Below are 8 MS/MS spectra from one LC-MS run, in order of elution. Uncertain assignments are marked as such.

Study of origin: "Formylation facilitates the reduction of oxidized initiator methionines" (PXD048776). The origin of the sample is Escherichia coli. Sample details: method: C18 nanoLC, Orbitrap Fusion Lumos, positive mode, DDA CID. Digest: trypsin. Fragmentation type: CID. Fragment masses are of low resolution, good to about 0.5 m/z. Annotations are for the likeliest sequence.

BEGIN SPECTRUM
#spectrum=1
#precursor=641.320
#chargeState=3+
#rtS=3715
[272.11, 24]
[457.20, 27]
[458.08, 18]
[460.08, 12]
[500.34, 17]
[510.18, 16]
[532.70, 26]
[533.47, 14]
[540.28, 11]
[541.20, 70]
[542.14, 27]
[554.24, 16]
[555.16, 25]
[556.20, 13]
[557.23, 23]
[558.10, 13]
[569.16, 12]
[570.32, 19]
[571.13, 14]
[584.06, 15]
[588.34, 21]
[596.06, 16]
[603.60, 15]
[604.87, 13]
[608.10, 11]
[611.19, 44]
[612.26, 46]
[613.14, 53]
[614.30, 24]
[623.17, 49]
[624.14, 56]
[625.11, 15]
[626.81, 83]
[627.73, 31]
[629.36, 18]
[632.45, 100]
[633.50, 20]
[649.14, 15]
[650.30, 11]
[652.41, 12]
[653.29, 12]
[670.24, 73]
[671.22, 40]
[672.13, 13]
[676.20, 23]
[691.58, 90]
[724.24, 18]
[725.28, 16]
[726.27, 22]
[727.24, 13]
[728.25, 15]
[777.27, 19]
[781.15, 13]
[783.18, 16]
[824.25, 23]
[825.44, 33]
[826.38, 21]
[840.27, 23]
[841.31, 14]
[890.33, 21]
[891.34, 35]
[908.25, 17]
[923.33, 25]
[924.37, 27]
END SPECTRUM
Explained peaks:
m/z 272.11: y2 +PR
m/z 541.20: y5 +PGD
m/z 670.24: y6 +E
m/z 783.18: y7 +I
m/z 840.27: y8 +G
m/z 777.27: y14(2+)
m/z 924.37: b7
m/z 570.32: b10(2+) +SAG
m/z 626.81: b11(2+) +I
m/z 691.58: b12(2+) +E
m/z 542.14: y5 isotope
m/z 671.22: y6 isotope
m/z 841.31: y8 isotope
Proposed peptide: [Delta:H(2)C(2)]-RADQIQWSAGIEPGDPR 30%; else something else 70%

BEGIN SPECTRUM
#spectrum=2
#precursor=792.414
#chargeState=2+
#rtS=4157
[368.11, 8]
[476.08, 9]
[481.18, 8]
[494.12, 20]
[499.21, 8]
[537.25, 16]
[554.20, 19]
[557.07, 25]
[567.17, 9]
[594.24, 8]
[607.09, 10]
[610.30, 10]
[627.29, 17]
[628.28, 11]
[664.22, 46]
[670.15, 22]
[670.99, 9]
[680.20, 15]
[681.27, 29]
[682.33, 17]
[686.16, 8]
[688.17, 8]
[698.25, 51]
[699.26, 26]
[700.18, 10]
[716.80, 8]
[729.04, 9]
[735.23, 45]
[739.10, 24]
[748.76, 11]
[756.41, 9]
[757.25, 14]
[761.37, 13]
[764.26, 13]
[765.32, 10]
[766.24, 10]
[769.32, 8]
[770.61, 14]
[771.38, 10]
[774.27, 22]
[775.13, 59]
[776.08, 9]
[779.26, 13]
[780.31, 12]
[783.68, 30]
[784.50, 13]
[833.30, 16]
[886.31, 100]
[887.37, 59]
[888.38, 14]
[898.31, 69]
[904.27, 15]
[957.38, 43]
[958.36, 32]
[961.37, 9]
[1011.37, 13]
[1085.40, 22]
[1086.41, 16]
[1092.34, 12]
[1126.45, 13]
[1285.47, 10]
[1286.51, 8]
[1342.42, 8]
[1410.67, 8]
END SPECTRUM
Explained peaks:
m/z 886.31: y7
m/z 957.38: y8 +A
m/z 1085.40: y9 +Q
m/z 1285.47: y11 +SL
m/z 735.23: y13(2+) +AL
m/z 499.21: b5
m/z 627.29: b6 +Q
m/z 698.25: b7 +A
m/z 368.11: b4-H2O
m/z 481.18: b5-H2O
m/z 610.30: b6-NH3
m/z 680.20: b7-H2O
m/z 681.27: b7-NH3
m/z 699.26: b7 isotope
m/z 887.37: y7 isotope
m/z 958.36: y8 isotope
m/z 1086.41: y9 isotope
m/z 1286.51: y11 isotope
Proposed peptide: NALSLQAP[Oxidation]C[Carbamidomethyl]PDIIR 25%; else NALSLQAPC[Carbamidomethyl]P[Oxidation]DIIR 15%; else something else 60%

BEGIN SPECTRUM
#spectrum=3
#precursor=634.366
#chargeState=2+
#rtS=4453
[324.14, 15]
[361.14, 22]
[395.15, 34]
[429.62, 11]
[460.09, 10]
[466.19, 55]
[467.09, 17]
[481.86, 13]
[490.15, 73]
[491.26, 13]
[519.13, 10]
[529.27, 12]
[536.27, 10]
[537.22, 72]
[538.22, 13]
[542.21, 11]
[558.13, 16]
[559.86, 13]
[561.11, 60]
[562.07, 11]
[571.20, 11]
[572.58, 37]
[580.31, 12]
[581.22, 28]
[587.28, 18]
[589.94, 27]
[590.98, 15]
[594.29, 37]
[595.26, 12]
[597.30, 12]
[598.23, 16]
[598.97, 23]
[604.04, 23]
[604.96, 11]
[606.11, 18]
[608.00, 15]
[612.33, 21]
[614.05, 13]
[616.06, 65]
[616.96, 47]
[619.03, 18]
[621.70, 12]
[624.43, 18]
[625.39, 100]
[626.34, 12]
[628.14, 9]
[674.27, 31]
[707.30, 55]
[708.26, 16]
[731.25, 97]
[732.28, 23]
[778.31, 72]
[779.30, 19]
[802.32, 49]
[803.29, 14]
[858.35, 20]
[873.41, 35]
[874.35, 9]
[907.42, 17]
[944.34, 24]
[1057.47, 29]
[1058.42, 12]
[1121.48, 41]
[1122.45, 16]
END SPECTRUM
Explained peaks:
m/z 361.14: y3 +DVK
m/z 490.15: y4 +E
m/z 561.11: y5 +A
m/z 674.27: y6 +I
m/z 731.25: y7 +G
m/z 802.32: y8 +A
m/z 873.41: y9 +A
m/z 944.34: y10 +A
m/z 1057.47: y11 +L
m/z 529.27: y11(2+)
m/z 324.14: b3 +[Delta:H(2)C(2)]-AIL
m/z 395.15: b4 +A
m/z 466.19: b5 +A
m/z 537.22: b6 +A
m/z 594.29: b7 +G
m/z 707.30: b8 +I
m/z 778.31: b9 +A
m/z 907.42: b10 +E
m/z 1121.48: b12 +DV
m/z 519.13: b6-H2O
m/z 625.39: precursor-H2O(2+)
m/z 467.09: b5 isotope
m/z 491.26: y4 isotope
m/z 538.22: b6 isotope
m/z 562.07: y5 isotope
m/z 595.26: b7 isotope
m/z 708.26: b8 isotope
m/z 732.28: y7 isotope
m/z 779.30: b9 isotope
m/z 803.29: y8 isotope
m/z 874.35: y9 isotope
m/z 1058.42: y11 isotope
m/z 1122.45: b12 isotope
Proposed peptide: [Delta:H(2)C(2)]-AILAAAGIAEDVK 90%
Order taken from the database: A1-I2, D11-V12

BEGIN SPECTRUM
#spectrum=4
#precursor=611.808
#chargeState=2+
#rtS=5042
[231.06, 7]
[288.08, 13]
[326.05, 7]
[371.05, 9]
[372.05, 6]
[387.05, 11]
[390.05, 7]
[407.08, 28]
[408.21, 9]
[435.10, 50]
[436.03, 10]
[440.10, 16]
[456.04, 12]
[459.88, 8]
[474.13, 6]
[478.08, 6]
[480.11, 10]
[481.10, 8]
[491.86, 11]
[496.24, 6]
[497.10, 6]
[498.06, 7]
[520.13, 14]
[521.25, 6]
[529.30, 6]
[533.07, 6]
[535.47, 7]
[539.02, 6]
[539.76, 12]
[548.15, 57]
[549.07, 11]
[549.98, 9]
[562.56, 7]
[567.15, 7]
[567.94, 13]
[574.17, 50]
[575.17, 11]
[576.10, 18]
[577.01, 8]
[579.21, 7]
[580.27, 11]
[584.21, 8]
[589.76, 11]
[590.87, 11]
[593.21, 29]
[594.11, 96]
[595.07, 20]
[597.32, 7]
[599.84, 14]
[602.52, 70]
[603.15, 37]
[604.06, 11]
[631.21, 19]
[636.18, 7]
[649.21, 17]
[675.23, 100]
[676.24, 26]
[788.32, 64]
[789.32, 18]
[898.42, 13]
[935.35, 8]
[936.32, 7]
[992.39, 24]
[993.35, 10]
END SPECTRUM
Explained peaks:
m/z 574.17: y6
m/z 675.23: y7 +T
m/z 788.32: y8 +I
m/z 935.35: y9 +F
m/z 992.39: y10 +G
m/z 231.06: b2 +[Delta:H(2)C(2)]-GF
m/z 288.08: b3 +G
m/z 435.10: b4 +F
m/z 548.15: b5 +I
m/z 649.21: b6 +T
m/z 631.21: b6-H2O
m/z 407.08: a4
m/z 520.13: a5
m/z 602.52: precursor-H2O(2+)
m/z 436.03: b4 isotope
m/z 549.07: b5 isotope
m/z 575.17: y6 isotope
m/z 676.24: y7 isotope
m/z 789.32: y8 isotope
m/z 993.35: y10 isotope
Proposed peptide: [Delta:H(2)C(2)]-GFGFITPADGSK 40%; else something else 60%

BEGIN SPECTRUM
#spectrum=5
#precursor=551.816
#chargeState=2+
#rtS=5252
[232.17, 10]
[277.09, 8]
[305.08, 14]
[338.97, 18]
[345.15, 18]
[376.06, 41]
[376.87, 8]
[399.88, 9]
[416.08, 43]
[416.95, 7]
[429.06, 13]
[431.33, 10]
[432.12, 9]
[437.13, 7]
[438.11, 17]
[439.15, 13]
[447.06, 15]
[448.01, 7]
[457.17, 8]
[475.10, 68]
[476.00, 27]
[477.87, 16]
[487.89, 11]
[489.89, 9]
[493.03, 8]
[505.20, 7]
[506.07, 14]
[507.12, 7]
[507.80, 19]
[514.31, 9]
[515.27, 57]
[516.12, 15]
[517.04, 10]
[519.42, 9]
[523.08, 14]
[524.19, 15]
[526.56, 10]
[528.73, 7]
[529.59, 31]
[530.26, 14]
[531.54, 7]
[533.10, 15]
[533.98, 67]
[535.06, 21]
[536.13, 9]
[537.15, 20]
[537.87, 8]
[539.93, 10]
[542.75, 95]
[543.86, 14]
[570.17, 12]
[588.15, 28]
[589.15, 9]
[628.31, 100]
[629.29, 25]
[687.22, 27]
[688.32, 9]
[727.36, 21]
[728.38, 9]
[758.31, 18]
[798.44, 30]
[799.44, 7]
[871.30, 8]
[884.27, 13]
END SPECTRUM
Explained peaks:
m/z 232.17: y2 +GR
m/z 345.15: y3 +I
m/z 416.08: y4 +A
m/z 515.27: y5 +V
m/z 628.31: y6 +L
m/z 727.36: y7 +V
m/z 798.44: y8 +A
m/z 399.88: y8(2+)
m/z 305.08: b2 +[Delta:H(2)C(2)]-YD
m/z 376.06: b3 +A
m/z 475.10: b4 +V
m/z 588.15: b5 +L
m/z 687.22: b6 +V
m/z 758.31: b7 +A
m/z 871.30: b8 +I
m/z 570.17: b5-H2O
m/z 277.09: a2
m/z 447.06: a4
m/z 457.17: b4-H2O or y9(2+)
m/z 542.75: precursor-H2O(2+)
m/z 376.87: b3 isotope
m/z 416.95: y4 isotope
m/z 476.00: b4 isotope
m/z 516.12: y5 isotope
m/z 589.15: b5 isotope
m/z 629.29: y6 isotope
m/z 688.32: b6 isotope
m/z 728.38: y7 isotope
m/z 799.44: y8 isotope
Proposed peptide: [Delta:H(2)C(2)]-YDAVLVAIGR 85%; else something else 15%
Order taken from the database: Y1-D2, G9-R10

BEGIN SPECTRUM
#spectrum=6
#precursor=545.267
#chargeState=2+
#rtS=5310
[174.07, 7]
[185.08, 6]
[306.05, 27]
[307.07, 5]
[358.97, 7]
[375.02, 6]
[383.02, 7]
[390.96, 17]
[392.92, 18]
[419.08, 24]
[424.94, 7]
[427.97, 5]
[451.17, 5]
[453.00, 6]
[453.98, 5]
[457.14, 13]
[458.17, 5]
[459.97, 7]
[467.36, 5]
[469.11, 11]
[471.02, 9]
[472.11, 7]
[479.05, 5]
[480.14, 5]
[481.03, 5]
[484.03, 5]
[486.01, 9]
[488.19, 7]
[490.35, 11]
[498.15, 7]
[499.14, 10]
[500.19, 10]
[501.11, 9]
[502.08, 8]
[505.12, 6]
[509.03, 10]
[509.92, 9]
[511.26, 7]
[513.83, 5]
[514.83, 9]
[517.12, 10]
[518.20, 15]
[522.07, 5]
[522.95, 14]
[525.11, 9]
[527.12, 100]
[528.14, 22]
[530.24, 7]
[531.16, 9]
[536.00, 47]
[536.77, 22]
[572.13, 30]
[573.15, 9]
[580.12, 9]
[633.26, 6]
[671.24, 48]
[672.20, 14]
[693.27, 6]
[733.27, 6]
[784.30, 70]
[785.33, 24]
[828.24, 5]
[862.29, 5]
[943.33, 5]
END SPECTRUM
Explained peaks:
m/z 457.14: y3 +YFK
m/z 572.13: y4 +D
m/z 671.24: y5 +V
m/z 784.30: y6 +L
m/z 392.92: y6(2+)
m/z 306.05: b2 +SW[Dioxidation]
m/z 419.08: b3 +L
m/z 518.20: b4 +V
m/z 633.26: b5 +D
m/z 943.33: b7 +YF
m/z 500.19: b4-H2O
m/z 390.96: a3
m/z 536.00: precursor-H2O(2+)
m/z 458.17: y3 isotope
m/z 573.15: y4 isotope
m/z 672.20: y5 isotope
m/z 785.33: y6 isotope
Proposed peptide: SW[Dioxidation]LVDYFK 85%; else something else 15%
Order taken from the database: S1-W2, Y6-F7

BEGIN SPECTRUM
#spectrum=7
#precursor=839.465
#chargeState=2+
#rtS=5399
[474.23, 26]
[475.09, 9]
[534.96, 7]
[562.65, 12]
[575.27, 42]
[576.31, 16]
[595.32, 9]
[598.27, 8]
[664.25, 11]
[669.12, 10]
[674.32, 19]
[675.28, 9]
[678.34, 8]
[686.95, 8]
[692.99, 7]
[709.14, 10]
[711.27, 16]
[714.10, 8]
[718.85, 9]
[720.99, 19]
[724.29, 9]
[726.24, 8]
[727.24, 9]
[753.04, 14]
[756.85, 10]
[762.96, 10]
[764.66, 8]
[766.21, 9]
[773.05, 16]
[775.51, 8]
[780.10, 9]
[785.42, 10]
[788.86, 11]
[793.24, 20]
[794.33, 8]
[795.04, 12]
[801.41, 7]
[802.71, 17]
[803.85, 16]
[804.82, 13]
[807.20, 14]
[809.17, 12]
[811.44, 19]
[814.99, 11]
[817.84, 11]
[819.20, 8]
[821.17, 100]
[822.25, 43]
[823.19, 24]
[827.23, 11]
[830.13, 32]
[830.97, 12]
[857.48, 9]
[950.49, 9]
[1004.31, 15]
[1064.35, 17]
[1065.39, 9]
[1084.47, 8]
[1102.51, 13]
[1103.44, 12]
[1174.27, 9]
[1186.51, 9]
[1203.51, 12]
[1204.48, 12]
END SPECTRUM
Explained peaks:
m/z 474.23: y4
m/z 575.27: y5 +T
m/z 674.32: y6 +V
m/z 950.49: y8 +LY
m/z 1064.35: y9 +N
m/z 727.24: b7
m/z 1102.51: b10 +LYV
m/z 1203.51: b11 +T
m/z 595.32: b6-H2O
m/z 1084.47: b10-H2O
m/z 830.13: precursor-H2O(2+)
m/z 475.09: y4 isotope
m/z 576.31: y5 isotope
m/z 675.28: y6 isotope
m/z 1065.39: y9 isotope
Proposed peptide: ELGSIINLYVTPTTR via the M+1 peak 75%; else something else 25%

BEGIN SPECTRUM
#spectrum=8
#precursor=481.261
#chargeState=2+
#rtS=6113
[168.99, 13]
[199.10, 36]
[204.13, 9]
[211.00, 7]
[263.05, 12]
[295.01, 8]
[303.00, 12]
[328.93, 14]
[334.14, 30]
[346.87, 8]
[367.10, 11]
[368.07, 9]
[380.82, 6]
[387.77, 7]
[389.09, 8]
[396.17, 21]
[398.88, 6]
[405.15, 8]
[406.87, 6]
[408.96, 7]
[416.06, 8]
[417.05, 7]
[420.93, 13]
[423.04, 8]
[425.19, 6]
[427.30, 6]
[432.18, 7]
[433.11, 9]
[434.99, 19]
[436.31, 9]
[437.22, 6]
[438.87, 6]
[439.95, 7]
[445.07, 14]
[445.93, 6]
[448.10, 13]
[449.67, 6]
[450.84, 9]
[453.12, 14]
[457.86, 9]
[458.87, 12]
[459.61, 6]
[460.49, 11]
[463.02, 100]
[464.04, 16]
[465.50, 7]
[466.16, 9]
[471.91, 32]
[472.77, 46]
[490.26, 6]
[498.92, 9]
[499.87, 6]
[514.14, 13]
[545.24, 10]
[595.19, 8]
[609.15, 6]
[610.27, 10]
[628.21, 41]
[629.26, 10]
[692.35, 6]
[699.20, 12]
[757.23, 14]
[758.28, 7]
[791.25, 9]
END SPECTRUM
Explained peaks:
m/z 263.05: y2 +PF
m/z 334.14: y3 +A
m/z 448.10: y4 +N
m/z 595.19: y5 +F
m/z 791.25: y7 +PV
m/z 367.10: b4
m/z 514.14: b5 +F
m/z 628.21: b6 +N
m/z 699.20: b7 +A
m/z 610.27: b6-H2O
m/z 471.91: precursor-H2O(2+)
m/z 629.26: b6 isotope
Proposed peptide: GIPVFNAPF 98%
Order taken from the database: G1-I2, P3-V4, P8-F9